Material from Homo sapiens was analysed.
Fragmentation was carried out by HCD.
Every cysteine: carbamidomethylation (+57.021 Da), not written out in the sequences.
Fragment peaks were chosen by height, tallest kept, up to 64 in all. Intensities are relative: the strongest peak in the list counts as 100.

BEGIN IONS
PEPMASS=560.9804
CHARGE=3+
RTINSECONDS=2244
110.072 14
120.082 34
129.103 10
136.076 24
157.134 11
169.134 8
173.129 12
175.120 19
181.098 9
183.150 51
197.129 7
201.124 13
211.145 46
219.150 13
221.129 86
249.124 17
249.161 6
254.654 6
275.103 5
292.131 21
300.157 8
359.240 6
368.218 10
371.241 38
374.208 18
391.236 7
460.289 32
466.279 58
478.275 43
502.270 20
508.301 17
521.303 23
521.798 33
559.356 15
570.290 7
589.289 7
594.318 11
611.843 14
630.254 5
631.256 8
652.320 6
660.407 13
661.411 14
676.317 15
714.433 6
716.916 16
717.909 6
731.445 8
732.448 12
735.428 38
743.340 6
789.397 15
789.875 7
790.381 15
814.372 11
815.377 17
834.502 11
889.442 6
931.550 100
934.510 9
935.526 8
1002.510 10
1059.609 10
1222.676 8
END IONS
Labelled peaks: immonium H = 110.072, immonium F = 120.082, immonium Y = 136.076, int(PV-CO) = 169.134, y_1 = 175.120, int(PL-CO) = 183.150, int(PV) = 197.129, int(PL) = 211.145, a_2 = 221.129, b_2 = 249.124, y_4 2+ = 254.654, int(YQ) = 292.131, y_7 2+ = 368.218, y_3 = 371.241, int(PLY) = 374.208, y_9 2+ = 466.279, y_13 3+ = 478.275, int(PLYQ) = 502.270, y_4 = 508.301, y_10-NH3 2+ = 521.798, y_11 2+ = 611.843, y_13 2+ = 716.916, y_7 = 735.428, y_8 = 834.502, y_9 = 931.550, y_10 = 1059.609, y_11 = 1222.676
What it could be:
- TFPLYQPVGGIHPVR (99%)
Mods: none
Elemental formula: C80H121N21O19
Precursor mass error: +2.7 ppm
Share of listed intensity explained: 66%
Cleavages seen: 9 of 14
Protein: Phospholipid scramblase 4 (PLSCR4, Q9NRQ2)
Location: 68-82
Residues whose order the peaks leave open: T1-F2, P3-L4, G9-I11, P13-V14